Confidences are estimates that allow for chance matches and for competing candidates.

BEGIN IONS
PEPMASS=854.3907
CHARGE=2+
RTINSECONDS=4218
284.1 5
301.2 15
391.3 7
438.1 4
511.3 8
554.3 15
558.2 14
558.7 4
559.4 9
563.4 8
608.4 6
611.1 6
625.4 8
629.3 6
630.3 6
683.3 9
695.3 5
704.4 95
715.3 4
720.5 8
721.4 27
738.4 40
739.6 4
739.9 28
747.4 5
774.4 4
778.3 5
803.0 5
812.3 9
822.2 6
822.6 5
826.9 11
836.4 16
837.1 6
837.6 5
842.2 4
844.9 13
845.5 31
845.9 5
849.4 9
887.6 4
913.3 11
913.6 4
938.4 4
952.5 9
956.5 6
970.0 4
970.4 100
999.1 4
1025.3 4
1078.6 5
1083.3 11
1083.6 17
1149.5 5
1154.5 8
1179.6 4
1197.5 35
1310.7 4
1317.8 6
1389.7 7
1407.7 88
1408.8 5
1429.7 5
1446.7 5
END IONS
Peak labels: 391.3: y3; 554.3: y4; 683.3: y5; 812.3: y6; 913.3: y7; 970.4: y8; 1083.6: y9; 1197.5: y10; 1310.7: y11; 1407.7: y12; 704.4: y12 2+; 739.9: y13 2+; 301.2: b3; 511.3: b5; 625.4: b6; 738.4: b7; 1154.5: b11; 1446.7: b13; 1179.6: y10-H2O; 1389.7: y12-H2O; 284.1: b3-NH3; 608.4: b6-NH3; 720.5: b7-H2O; 721.4: b7-NH3; 778.3: b8-NH3; 1429.7: b13-NH3; 845.5: p-H2O 2+; 739.6: b7 M+1; 1408.8: y12 M+1
Best candidate: NDAPINLGTEEYESR - very high
Chemical formula: C71H110N20O29
Theoretical neutral mass: 1706.7748 Da
Share of listed intensity explained: 73%
Cleavages seen: 12 of 14
Protein: Nodulin-like domain-containing protein (AB1Y20_003919, A0AB34J614)
Location: 27-41
Organism: Prymnesium parvum
Neutral mass: 1706.767 Da
Order taken from the database: N1-D2, S14-R15

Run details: Organism of origin: Prymnesium parvum. The sample: strain: 12B1; material: lyophilized cell pellet; extract: tryptic peptides (urea/SDS lysate). Cleaved with trypsin. Recorded with CID fragmentation (instrument: Orbitrap Fusion). Fragments were measured at unit resolution, so match them within 0.5 m/z.